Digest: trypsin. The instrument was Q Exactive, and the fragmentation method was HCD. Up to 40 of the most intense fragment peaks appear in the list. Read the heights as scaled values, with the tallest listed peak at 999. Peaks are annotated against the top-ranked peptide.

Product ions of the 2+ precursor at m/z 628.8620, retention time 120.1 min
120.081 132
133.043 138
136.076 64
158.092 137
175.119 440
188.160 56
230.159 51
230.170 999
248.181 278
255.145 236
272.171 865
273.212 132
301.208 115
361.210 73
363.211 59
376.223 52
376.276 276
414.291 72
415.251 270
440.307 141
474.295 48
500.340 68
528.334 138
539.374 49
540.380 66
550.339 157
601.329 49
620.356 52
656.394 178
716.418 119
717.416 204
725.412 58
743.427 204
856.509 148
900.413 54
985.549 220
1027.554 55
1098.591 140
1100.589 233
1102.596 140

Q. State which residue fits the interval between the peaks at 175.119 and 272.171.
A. Between the peaks lies a gap of 97.052, matching proline (P), for which the residue mass is 97.053.

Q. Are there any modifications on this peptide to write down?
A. Yes, specifically a TMT 6/10/11-plex tag on the N-terminus.

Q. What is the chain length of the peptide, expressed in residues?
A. Residues: 9.

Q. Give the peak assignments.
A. {"158.092": "y(1)-NH3", "175.119": "y(1)", "230.170": "tag ion", "255.145": "y(2)-NH3", "272.171": "y(2)", "273.212": "a(1)", "301.208": "b(1)", "415.251": "b(2)", "500.340": "a(3)", "528.334": "b(3)", "601.329": "y(5)", "656.394": "b(4)", "725.412": "b(5)-H2O", "743.427": "b(5)", "856.509": "b(6)", "985.549": "b(7)"}

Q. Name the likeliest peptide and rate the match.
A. (+229.16)-ANIQSLEPR
Est. probability: 99%

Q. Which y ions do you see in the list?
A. y1, y2 and y5.

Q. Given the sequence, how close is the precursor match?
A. Since the calculated m/z is 628.8616, the error works out to +0.6 ppm.

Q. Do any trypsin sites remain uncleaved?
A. None.